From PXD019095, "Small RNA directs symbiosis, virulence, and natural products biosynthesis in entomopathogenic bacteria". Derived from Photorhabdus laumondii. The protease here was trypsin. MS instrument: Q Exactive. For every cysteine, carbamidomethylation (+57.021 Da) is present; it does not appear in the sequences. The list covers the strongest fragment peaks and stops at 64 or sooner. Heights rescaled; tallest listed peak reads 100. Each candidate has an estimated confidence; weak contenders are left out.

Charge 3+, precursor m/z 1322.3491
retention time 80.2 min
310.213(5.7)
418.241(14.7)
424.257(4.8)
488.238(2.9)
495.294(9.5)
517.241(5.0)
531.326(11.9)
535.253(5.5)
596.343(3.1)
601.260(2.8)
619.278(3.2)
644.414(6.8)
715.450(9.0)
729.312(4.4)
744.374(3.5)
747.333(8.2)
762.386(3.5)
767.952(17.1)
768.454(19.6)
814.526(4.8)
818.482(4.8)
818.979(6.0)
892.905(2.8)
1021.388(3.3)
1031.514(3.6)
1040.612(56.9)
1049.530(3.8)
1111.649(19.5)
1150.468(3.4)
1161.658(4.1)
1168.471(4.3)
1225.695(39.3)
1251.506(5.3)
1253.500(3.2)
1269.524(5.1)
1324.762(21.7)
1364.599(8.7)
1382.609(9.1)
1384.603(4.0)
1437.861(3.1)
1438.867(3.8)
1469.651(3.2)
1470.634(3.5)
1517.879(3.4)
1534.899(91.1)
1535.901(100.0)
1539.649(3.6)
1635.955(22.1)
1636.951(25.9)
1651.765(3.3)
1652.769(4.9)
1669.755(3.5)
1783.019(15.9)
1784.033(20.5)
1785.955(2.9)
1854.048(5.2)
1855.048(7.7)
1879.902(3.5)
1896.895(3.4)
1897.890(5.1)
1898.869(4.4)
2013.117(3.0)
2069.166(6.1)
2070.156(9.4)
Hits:
* LTASDMQGGCFTISSLGGIGGTAFTPIVNAPEVAILGVSR | 0.99
Molecular formula: C173H282N46O56S2
Monoisotopic mass: 3964.0074 Da
Error: +4.5 ppm
Bond coverage: 23 of 39
Protein: Acetyltransferase component of pyruvate dehydrogenase complex (aceF, A0A6L9JLF1)
Protein positions: 440-479
Organism: Photorhabdus laumondii
Neutral mass: 3964.025 Da
Fragment annotation: PIV internal at 310.213, y4 at 418.241, PIVN internal at 424.257, b5 at 488.238, PIVNA internal at 495.294, y5 at 531.326, b6-H2O at 601.260, b6 at 619.278, y6 at 644.414, y7 at 715.450, b7-H2O at 729.312, b7 at 747.333, y15++ at 767.952, y15++ isotope at 768.454, y8 at 814.526, y16++ at 818.482, y16++ isotope at 818.979, y10 at 1040.612, y11 at 1111.649, b11-H2O at 1150.468, b11 at 1168.471, y12 at 1225.695, b12-H2O at 1251.506, b12 at 1269.524, y13 at 1324.762, b13-H2O at 1364.599, b13 at 1382.609, y14 at 1437.861, y14 isotope at 1438.867, b14 at 1469.651, b14 isotope at 1470.634, y15-NH3 at 1517.879, y15 at 1534.899, y15 isotope at 1535.901, b15-NH3 at 1539.649, y16 at 1635.955, y16 isotope at 1636.951, b16-H2O at 1651.765, b16-H2O isotope at 1652.769, b16 at 1669.755, y17 at 1783.019, y17 isotope at 1784.033, y18 at 1854.048, y18 isotope at 1855.048, b19 at 1896.895, b19 isotope at 1897.890, b19 2nd isotope at 1898.869, y21 at 2069.166, y21 isotope at 2070.156